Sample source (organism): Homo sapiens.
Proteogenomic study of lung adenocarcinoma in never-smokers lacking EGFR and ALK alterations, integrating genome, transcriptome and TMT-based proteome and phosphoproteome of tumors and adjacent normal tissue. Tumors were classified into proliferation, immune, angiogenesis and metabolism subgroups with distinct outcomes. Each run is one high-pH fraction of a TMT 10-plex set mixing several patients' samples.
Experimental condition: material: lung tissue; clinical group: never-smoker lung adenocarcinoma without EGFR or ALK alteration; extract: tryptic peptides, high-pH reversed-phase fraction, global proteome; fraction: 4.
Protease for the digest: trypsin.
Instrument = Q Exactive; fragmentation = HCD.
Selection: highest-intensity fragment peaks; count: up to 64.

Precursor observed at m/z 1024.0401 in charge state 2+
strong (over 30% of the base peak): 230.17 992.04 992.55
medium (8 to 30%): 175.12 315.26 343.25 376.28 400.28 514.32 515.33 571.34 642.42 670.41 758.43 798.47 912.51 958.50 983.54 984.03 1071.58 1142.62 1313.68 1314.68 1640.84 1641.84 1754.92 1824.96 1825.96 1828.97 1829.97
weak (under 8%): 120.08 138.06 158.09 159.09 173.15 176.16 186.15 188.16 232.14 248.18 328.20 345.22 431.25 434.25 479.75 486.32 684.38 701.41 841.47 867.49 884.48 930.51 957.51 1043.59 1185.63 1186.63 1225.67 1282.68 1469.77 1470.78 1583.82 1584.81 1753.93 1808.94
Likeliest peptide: [+229.1629]-LGNGVQC[+57.0215]LAM[+15.9949]GWGLLGR
Confidence: very high
Mods: a TMT 6/10/11-plex tag on the N-terminus, carbamidomethylation on C7 and oxidation on M10
Precursor mass error: -2.4 ppm
Intensity explained: 76%
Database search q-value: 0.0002
Observed mass: 2046.066 Da
Annotated peaks: 992.55 [precursor-CH4SO^2 13C], 230.17 [tag ion], 992.04 [precursor-CH4SO^2], 343.25 [b1], 315.26 [a1], 571.34 [b4], 1641.84 [y16-CH4SO 13C], 670.41 [b5], 642.42 [a5], 798.47 [b6], 514.32 [b3], 1640.84 [y16-CH4SO], 958.50 [b7], 758.43 [y7], 1142.62 [b9], 515.33 [y5], 175.12 [y1], 1314.68 [y12-CH4SO 13C], 912.51 [y9-CH4SO], 400.28 [b2], 1071.58 [b8], 1313.68 [y12-CH4SO], 159.09 [imm. W], 1470.78 [y14-CH4SO 13C], 841.47 [y8-CH4SO], 486.32 [a3], 1043.59 [a8], 232.14 [y2], 1186.63 [y11-CH4SO 13C], 1469.77 [y14-CH4SO], 1282.68 [b11-CH4SO], 1185.63 [y11-CH4SO], 930.51 [a7], 158.09 [y1-NH3], 1584.81 [y15-CH4SO 13C], 345.22 [y3], 328.20 [y3-NH3], 1583.82 [y15-CH4SO], 701.41 [y6], 684.38 [y6-NH3]